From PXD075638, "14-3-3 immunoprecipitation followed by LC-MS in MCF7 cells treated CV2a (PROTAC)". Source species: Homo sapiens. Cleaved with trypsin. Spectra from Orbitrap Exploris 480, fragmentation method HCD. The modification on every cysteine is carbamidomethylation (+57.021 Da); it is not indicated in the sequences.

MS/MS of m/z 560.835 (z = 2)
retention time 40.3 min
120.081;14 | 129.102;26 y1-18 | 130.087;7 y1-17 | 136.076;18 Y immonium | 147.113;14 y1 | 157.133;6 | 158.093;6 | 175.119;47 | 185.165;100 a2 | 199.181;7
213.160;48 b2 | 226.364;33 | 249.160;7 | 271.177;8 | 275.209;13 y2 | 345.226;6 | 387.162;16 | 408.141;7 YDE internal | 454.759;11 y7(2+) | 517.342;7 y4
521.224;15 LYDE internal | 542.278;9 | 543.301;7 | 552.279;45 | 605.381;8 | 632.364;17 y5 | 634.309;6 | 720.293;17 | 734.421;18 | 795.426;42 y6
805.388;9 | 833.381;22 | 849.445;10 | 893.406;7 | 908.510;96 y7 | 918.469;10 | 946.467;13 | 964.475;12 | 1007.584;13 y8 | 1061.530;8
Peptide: LVLYDEIKK 70%; LVLYDELKK 25%